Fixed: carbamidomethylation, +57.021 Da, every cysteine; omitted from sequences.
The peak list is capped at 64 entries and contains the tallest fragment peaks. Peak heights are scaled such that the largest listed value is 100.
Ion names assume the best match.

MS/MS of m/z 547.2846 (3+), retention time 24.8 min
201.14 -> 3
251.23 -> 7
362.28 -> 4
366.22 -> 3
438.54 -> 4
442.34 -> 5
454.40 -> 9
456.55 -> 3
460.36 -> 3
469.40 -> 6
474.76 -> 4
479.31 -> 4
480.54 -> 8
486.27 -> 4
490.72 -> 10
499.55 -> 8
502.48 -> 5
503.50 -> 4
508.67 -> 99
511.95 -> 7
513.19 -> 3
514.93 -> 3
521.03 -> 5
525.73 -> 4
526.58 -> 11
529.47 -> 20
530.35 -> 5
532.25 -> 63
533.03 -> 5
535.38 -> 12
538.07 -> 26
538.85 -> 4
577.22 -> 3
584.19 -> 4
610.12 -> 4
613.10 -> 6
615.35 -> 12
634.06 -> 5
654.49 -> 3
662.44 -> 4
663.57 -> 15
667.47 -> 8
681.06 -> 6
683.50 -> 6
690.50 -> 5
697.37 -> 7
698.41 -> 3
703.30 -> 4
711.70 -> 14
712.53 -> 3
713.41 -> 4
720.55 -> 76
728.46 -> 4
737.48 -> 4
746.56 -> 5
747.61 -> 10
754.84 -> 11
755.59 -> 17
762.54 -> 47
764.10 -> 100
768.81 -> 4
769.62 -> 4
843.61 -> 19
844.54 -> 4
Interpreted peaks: {"584.19": "y5", "697.37": "y6", "663.57": "y11^2", "720.55": "y12^2", "480.54": "y12^3", "764.10": "y13^2", "201.14": "b2", "747.61": "b13^2", "754.84": "y13-H2O^2", "711.70": "y12-H2O^2 or y12-NH3^2", "698.41": "y6 isotope"}
Putative peptide: ISNTERLELDNAHK, 99%
Modifications: none; Molecular formula: C68H114N22O25; Monoisotopic mass: 1638.8325 Da; Precursor mass error: -0.4 ppm; Explained intensity: 32%; Taxon: Staphylococcus aureus

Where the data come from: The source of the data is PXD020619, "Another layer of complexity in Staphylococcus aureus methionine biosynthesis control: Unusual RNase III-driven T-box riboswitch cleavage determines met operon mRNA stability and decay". The sample analysed here came from Staphylococcus aureus subsp. aureus str. Newman. Recorded for this sample: strain: Newman; material: cells; medium: chemically defined medium without methionine; treatment: methionine addition after methionine deprivation; dose: 10 mM methionine; time: 60 min after methionine addition; method: Orbitrap Elite, label-free. Digest: trypsin. Fragment ions were generated by CID. Fragment m/z values are accurate only to about 0.5.